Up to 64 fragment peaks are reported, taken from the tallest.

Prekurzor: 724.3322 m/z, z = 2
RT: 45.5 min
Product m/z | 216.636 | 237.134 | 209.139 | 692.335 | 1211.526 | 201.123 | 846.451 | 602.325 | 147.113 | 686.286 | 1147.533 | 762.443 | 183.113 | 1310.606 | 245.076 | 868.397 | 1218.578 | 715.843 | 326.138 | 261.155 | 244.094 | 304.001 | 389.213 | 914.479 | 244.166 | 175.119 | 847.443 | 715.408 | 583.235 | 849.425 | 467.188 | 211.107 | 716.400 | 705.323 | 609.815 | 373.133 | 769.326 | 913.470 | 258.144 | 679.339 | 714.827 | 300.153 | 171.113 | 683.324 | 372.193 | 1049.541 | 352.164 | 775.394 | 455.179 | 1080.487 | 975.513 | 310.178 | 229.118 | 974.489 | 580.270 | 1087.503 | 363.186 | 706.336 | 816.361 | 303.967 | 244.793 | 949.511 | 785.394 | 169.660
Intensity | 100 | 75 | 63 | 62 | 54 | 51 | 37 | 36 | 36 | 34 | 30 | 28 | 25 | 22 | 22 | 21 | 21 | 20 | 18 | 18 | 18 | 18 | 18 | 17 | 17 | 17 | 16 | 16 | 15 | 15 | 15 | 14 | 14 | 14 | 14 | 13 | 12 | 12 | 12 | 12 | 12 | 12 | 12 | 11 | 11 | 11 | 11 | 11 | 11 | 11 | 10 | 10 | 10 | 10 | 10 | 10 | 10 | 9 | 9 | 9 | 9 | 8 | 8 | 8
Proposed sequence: HVDDLVMQM(ox)SEK (55%); alternatively HVDDLVM(ox)QMSEK (45%)
Positional isomers that this scan does not fully resolve.
Protein: Basement membrane-specific heparan sulfate proteoglycan core protein (LAMA1, F1MEG3)
Location: 1855-1866
Measured neutral mass: 1446.650 Da
Peaks accounted for (top candidate):
b2	237.134
a2	209.139
precursor-64(2+)	692.335
y10	1211.526
y1	147.113
y10-64	1147.533
y11	1310.606
y7	868.397
b4	467.188
y6-64	705.323
y6	769.326
y2-18	258.144
b6	679.339
b3	352.164
b5	580.270
y3	363.186
Looks chimeric with: EVDEQMLNVQNK (2+, m/z 723.85): b2 229.118, y2 261.155, y3 389.213, y5 602.325, y6 715.408, y7 846.451, y10 1218.578

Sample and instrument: In terms of species, the sample is from Bos taurus. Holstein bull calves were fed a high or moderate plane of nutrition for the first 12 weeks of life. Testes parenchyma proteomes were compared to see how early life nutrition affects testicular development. Recorded for this sample: material: testes parenchyma. Protease for the digest: trypsin. Instrument: Q Exactive; fragmentation: HCD.